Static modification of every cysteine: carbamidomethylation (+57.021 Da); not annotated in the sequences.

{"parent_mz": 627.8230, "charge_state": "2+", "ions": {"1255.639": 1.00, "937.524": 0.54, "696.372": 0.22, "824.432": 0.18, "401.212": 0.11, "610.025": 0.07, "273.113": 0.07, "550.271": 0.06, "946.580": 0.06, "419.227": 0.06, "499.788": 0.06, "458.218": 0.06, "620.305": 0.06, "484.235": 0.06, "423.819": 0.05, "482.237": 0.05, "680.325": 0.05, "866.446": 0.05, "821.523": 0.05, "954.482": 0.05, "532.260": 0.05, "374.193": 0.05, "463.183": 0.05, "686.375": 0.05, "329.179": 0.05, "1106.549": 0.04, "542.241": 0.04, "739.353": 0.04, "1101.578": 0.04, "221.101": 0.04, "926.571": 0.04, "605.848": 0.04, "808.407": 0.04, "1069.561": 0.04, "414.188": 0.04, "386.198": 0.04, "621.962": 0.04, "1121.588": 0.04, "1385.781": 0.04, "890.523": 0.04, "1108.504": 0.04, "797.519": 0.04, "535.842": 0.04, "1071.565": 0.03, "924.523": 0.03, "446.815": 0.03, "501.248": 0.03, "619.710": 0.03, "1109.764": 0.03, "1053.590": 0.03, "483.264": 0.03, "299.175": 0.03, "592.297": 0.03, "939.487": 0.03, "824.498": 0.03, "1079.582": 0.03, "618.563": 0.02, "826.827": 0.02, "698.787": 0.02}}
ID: WMLQK[hydroxyisobutyryl]GFMK
Estimated confidence: 80%
Competing matches: WMLQKGFMK[hydroxyisobutyryl] (confidence 10%)
The site of the modification is ambiguous.
Protein's organism: Mus musculus
Fragment annotation (best match): {"937.524": "y(7)", "696.372": "y(5)", "824.432": "y(6)", "550.271": "int K[hydroxyisobutyryl]GFM", "419.227": "int K[hydroxyisobutyryl]GF", "482.237": "y(4)", "542.241": "b(4)-NH3"}

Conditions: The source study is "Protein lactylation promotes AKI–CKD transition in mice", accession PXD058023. The biological material was derived from Mus musculus. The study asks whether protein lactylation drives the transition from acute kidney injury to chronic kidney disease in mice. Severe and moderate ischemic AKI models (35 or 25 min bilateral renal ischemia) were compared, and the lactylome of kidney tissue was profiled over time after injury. Experimental condition: material: kidney. The peptides result from digestion with trypsin. Data were collected on timsTOF Pro. Where isotope peaks gave a fragment's charge, it was converted to its singly charged m/z.